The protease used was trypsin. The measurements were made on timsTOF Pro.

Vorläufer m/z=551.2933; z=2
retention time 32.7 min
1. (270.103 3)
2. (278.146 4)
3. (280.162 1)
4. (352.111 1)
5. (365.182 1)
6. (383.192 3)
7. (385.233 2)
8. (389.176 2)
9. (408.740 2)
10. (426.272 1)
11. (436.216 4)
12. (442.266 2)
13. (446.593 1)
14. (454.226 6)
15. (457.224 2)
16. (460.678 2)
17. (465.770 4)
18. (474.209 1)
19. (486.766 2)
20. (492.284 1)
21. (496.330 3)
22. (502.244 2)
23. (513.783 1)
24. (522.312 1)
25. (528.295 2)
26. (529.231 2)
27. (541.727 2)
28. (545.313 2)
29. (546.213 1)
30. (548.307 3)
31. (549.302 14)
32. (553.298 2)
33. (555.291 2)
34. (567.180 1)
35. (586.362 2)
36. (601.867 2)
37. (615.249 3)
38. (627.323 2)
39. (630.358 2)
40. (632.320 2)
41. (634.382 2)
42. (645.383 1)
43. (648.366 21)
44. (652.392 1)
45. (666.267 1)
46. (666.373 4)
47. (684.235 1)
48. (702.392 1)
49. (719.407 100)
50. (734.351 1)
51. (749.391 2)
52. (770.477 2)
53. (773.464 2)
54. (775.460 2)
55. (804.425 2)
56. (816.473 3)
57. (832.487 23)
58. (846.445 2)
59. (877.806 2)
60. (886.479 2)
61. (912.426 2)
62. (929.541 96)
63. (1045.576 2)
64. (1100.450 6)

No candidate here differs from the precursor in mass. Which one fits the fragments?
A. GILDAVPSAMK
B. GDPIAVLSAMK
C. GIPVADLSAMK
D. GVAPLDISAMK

Option: B; peptide: GDPIAVLSAMK. How many b and y ions does each candidate match? 2 for A, 10 for B, 4 for C and 4 for D.

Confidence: 99%
Labelled peaks: 270.103 b3; 278.146 y2; 365.182 b4-H2O; 383.192 b4; 436.216 y4; 454.226 b5; 513.783 y10-H2O²⁺; 549.302 y5; 553.298 b6; 630.358 y6-H2O; 648.366 y6; 666.373 b7; 702.392 y7-NH3; 719.407 y7; 832.487 y8; 929.541 y9